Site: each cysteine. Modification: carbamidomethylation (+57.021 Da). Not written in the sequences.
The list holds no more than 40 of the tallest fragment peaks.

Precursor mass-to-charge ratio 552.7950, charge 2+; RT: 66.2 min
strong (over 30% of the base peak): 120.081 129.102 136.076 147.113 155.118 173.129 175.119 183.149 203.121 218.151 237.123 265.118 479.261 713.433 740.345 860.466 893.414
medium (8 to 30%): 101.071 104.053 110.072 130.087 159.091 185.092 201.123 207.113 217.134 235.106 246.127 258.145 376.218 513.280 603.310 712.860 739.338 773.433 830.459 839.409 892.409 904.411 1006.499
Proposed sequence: FPSFIHTQK [99%]
Mods: none
Mass error: -0.8 ppm
Bonds covered: 6 of 8
Termini: one end was not made by the enzyme
Peak labels:
147.113	y1
376.218	y3
513.280	y4
773.433	y6
860.466	y7
479.261	y8^2
129.102	y1-18
130.087	y1-17
258.145	y2-17
217.134	a2
101.071	Imm-Q
110.072	Imm-H
120.081	Imm-F

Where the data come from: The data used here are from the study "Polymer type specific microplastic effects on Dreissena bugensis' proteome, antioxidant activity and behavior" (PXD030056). The sample was taken from Dreissena rostriformis bugensis. The sample: material: digestive gland. Proteins were subjected to digestion with trypsin. Mass spectrometer used: Q Exactive HF-X.